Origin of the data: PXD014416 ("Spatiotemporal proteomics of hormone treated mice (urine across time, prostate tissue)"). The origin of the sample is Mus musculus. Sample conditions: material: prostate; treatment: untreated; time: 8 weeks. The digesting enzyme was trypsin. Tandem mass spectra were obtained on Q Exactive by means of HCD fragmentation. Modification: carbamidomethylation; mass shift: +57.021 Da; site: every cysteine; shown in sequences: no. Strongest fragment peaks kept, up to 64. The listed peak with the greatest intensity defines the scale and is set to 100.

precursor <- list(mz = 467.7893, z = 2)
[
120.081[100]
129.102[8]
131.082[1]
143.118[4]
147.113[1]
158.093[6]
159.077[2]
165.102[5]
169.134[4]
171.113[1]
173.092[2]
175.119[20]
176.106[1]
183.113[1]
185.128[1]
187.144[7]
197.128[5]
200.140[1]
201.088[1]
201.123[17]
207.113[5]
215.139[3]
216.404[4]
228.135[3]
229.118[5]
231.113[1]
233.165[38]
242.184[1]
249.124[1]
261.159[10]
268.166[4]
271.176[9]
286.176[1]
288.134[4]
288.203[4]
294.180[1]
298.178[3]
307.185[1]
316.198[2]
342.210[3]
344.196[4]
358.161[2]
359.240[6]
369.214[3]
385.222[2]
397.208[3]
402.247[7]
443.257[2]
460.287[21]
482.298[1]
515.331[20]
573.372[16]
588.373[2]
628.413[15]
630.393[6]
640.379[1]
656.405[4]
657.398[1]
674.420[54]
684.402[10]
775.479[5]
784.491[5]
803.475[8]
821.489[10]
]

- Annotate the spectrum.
  175.12,y1 +R
288.20,y2 +L
359.24,y3 +A
460.29,y4 +T
573.37,y5 +L
674.42,y6 +T
821.49,y7 +F
261.16,b2 +LF
158.09,y1-NH3
271.18,y2-NH3
342.21,y3-NH3
443.26,y4-NH3
656.41,y6-H2O
657.40,y6-NH3
803.48,y7-H2O
402.25,y7-H2O(2+)
344.20,b3-H2O
233.17,a2
173.09,TA internal
185.13,AL internal
187.14,TL-CO internal
197.13,TL-H2O internal
215.14,TL internal
231.11,FT-H2O internal
249.12,FT internal
268.17,LTA-H2O internal
286.18,LTA internal
120.08,imm(F)

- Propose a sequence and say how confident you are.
  LFTLTALR (confidence 0.99)

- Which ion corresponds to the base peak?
  m/z 120.081, ion imm(F), the immonium ion of phenylalanine.

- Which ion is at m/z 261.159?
  m/z 261.159 corresponds to b2, i.e. the first 2 residues (LF), charge 1+.